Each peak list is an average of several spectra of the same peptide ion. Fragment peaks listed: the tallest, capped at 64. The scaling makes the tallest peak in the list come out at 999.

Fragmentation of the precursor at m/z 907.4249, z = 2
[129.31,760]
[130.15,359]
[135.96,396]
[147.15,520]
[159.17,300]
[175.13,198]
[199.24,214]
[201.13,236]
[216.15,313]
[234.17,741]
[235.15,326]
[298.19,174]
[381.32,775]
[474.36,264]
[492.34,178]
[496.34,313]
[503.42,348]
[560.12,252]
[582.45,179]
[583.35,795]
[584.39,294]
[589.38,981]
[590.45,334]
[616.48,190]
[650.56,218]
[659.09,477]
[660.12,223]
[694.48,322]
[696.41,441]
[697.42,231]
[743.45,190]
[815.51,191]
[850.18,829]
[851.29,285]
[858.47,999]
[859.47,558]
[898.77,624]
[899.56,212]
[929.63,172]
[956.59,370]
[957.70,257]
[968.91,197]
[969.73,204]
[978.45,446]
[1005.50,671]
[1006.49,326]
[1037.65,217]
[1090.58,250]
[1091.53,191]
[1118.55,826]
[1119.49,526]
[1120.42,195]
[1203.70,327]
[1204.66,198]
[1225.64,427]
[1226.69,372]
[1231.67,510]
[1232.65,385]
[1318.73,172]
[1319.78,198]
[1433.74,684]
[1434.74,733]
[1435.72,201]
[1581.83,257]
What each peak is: 858.47 [b8]; 589.38 [b5]; 850.18 [y15++]; 1118.55 [b10]; 583.35 [y5]; 381.32 [y3]; 234.17 [y2]; 1434.74 [b13 iso1]; 1433.74 [b13]; 1005.50 [b9]; 898.77 [prec-H2O++]; 859.47 [b8 iso1]; 1119.49 [b10 iso1]; 147.15 [y1]; 1231.67 [b11]; 696.41 [y6]; 1225.64 [y11]; 1232.65 [b11 iso1]; 1226.69 [y11 iso1]; 956.59 [y8]; 503.42 [b9++]; 590.45 [b5 iso1]; 1006.49 [b9 iso1]; 496.34 [y4]; 159.17 [a2]; 584.39 [y5 iso1]; 474.36 [b4]; 957.70 [y8 iso1]; 1090.58 [a10]; 697.42 [y6 iso1]; 616.48 [b11++]; 743.45 [b7]; 1318.73 [b12]
Rank 1: DAMRDPGDFLLSDFSK
Probability: 99%
Calculated monoisotopic mass: 1812.8352 Da
Explained intensity: 66%
Backbone bonds with an ion: 12 of 15
Stretches of unproven order: A2-R4, P6-G7

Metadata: The sample comes from Zea mays. Ions fragmented via HCD. Expect fragment mass errors of up to 0.5 m/z.